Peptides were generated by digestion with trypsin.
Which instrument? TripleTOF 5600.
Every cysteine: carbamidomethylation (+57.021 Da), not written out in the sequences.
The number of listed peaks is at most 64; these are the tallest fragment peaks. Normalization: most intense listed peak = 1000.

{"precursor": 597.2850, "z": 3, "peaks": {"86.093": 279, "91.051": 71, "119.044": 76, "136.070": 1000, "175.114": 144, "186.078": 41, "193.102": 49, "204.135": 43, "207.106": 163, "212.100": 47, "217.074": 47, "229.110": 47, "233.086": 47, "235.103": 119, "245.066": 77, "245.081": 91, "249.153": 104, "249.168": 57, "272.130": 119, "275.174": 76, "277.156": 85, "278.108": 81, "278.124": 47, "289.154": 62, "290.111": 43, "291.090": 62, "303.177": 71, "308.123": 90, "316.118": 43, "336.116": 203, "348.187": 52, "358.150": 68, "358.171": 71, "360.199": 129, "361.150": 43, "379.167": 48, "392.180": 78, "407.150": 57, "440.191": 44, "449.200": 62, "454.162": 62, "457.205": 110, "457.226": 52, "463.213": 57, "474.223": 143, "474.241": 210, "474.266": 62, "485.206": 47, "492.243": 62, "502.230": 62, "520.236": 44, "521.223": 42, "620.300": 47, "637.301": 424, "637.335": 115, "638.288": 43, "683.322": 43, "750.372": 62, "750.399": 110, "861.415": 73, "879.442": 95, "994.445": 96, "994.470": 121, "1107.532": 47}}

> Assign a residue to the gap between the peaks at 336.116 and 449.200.
The gap comes to 113.084. The residue that fits is leucine or isoleucine (L/I), residue mass 113.084.

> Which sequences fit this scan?
DGYIAYIDELYNANR [0.99]

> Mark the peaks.
637.301 y5, 474.241 y4, 336.116 b3, 360.199 y3, 994.470 y8, 272.130 y2-NH3, 750.399 y6, 879.442 y7, 308.123 a3, 392.180 internal YID, 861.415 y7-H2O, 449.200 b4, 502.230 b5-H2O, 492.243 a5, 229.110 y4-NH3++, 1107.532 y9, 520.236 b5, 521.223 internal YIDE